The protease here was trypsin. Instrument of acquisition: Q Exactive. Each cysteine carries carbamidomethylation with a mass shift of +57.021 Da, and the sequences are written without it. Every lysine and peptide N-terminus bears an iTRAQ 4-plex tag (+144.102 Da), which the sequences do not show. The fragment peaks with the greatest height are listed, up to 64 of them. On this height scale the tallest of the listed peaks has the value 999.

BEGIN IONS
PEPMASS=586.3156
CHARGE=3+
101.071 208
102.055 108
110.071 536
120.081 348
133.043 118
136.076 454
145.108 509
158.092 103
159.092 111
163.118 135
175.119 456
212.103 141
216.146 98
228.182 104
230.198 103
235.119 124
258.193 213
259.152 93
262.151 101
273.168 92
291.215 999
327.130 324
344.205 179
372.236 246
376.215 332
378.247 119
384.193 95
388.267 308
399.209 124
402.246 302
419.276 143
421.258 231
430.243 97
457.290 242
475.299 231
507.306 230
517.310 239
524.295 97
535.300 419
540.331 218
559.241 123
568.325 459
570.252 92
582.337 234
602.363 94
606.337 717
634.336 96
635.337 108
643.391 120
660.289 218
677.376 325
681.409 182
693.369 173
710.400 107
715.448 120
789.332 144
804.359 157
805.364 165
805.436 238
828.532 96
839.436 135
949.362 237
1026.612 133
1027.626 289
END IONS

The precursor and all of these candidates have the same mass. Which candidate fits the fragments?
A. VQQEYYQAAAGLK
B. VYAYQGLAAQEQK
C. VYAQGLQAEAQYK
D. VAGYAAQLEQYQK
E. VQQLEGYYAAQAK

The peptide is VAGYAAQLEQYQK (D). Matching the b and y ions to the spectrum gives 3 for A, 2 for B, 3 for C, 11 for D and 3 for E.

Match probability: 90%
Peak assignments: {"101.071": "imm Q", "102.055": "imm E", "136.076": "imm Y", "145.108": "cleaved tag", "291.215": "y1", "372.236": "b3", "402.246": "y2-NH3", "419.276": "y2", "507.306": "a4", "535.300": "b4", "582.337": "y3", "606.337": "b5", "677.376": "b6", "693.369": "y10++", "710.400": "y4", "805.436": "b7", "839.436": "y5"}